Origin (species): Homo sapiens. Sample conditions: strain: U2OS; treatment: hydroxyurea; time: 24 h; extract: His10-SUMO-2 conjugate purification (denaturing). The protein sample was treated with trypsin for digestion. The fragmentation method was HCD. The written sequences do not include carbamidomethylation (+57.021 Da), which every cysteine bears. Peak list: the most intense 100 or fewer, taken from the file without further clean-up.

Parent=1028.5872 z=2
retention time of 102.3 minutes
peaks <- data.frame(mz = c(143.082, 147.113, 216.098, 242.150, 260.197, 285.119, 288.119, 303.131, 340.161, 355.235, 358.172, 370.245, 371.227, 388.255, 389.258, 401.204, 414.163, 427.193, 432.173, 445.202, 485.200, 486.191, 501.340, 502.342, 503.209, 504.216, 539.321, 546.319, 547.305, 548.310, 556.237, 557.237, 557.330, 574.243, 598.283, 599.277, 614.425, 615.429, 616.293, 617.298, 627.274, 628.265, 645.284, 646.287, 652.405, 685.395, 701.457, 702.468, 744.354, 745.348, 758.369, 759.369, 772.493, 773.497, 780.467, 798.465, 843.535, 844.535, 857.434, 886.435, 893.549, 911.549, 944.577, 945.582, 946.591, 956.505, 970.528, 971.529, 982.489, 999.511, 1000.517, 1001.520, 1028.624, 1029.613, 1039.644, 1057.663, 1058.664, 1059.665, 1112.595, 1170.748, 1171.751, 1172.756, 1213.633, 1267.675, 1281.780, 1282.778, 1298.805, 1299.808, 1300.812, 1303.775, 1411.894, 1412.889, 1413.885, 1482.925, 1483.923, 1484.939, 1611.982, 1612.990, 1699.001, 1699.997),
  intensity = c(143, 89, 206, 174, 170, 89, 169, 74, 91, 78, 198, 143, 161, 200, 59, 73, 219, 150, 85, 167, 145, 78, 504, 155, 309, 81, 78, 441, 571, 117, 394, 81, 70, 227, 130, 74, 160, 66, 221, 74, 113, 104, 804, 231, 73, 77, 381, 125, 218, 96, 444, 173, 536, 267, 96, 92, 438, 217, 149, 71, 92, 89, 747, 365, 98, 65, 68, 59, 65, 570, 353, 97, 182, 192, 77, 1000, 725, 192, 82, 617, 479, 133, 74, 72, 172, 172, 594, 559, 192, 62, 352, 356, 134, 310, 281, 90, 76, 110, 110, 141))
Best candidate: (+43.01)-VSQSEALQILTAASILQIK - very strong, 99%
Modified residues: carbamylation on the N-terminus
Theoretical neutral mass: 2055.1576 Da
Protein's organism: Homo sapiens
Neutral mass: 2055.160 Da
Matched peaks: 147.113 [y(1) +K] | 260.197 [y(2) +I] | 388.255 [y(3) +Q] | 501.340 [y(4) +L] | 614.425 [y(5) +I] | 701.457 [y(6) +S] | 772.493 [y(7) +A] | 843.535 [y(8) +A] | 944.577 [y(9) +T] | 1057.663 [y(10) +L] | 1170.748 [y(11) +I] | 1298.805 [y(12) +Q] | 1411.894 [y(13) +L] | 1482.925 [y(14) +A] | 1611.982 [y(15) +E] | 1699.001 [y(16) +S] | 143.082 [b(1) +(+43.01)-V] | 358.172 [b(3) +SQ] | 445.202 [b(4) +S] | 574.243 [b(5) +E] | 645.284 [b(6) +A] | 758.369 [b(7) +L] | 886.435 [b(8) +Q] | 999.511 [b(9) +I] | 1112.595 [b(10) +L] | 1213.633 [b(11) +T] | 370.245 [y(3)-H2O] | 371.227 [y(3)-NH3] | 1039.644 [y(10)-H2O] | 1281.780 [y(12)-NH3] | 340.161 [b(3)-H2O] | 427.193 [b(4)-H2O] | 556.237 [b(5)-H2O] | 627.274 [b(6)-H2O] | 982.489 [b(9)-NH3] | 216.098 [internal-SQ] | 242.150 [internal-LQ] | 285.119 [internal-SQS-H2O] | 288.119 [internal-SEA] | 303.131 [internal-SQS] | 355.235 [internal-LQI] | 401.204 [internal-SEAL] | 432.173 [internal-SQSE] | 389.258 [y(3) isotope] | 502.342 [y(4) isotope] | 557.237 [b(5)-H2O isotope] | 615.429 [y(5) isotope] | 646.287 [b(6) isotope] | 759.369 [b(7) isotope] | 773.497 [y(7) isotope] | 844.535 [y(8) isotope] | 945.582 [y(9) isotope] | 946.591 [y(9) 2nd isotope] | 1000.517 [b(9) isotope] | 1001.520 [b(9) 2nd isotope] | 1058.664 [y(10) isotope] | 1059.665 [y(10) 2nd isotope] | 1171.751 [y(11) isotope] | 1172.756 [y(11) 2nd isotope] | 1282.778 [y(12)-NH3 isotope] | 1299.808 [y(12) isotope] | 1300.812 [y(12) 2nd isotope] | 1412.889 [y(13) isotope] | 1413.885 [y(13) 2nd isotope] | 1483.923 [y(14) isotope] | 1484.939 [y(14) 2nd isotope] | 1612.990 [y(15) isotope] | 1699.997 [y(16) isotope]